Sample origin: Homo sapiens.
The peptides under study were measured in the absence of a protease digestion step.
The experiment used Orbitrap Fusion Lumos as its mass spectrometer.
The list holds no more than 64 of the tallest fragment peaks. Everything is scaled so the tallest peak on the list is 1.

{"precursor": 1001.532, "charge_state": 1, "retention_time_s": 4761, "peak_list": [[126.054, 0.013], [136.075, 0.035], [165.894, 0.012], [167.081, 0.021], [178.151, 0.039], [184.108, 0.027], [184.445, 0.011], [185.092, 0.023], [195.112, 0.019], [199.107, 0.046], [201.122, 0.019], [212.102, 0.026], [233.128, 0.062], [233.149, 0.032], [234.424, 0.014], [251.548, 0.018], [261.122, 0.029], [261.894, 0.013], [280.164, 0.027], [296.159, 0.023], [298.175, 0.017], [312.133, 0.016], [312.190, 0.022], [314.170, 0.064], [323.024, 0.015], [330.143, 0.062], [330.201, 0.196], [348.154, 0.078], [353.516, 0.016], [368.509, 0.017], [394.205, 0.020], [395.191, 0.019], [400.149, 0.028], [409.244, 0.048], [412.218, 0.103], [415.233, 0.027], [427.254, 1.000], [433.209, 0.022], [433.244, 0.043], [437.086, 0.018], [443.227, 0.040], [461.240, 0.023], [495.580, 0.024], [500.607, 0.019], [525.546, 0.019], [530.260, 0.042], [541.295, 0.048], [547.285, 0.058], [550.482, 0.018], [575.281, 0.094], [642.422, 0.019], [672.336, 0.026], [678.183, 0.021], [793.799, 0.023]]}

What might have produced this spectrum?
YPSINPPTL
Probability: 0.99

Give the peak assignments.
immonium Y at 136.075, int(PS-H2O) at 167.081, int(NP-CO) at 184.108, int(PS) at 185.092, int(PP) at 195.112, int(PT) at 199.107, int(SI) at 201.122, int(NP) at 212.102, a2 at 233.128, y2 at 233.149, b2 at 261.122, int(PSI-H2O) at 280.164, int(PPT) at 296.159, int(PSI) at 298.175, y3-H2O at 312.190, y3 at 330.201, b3 at 348.154, y4-H2O at 409.244, int(PSIN) at 412.218, y4 at 427.254, a4 at 433.244, b4-H2O at 443.227, b4 at 461.240, y5 at 541.295, a5 at 547.285, b5 at 575.281, b6 at 672.336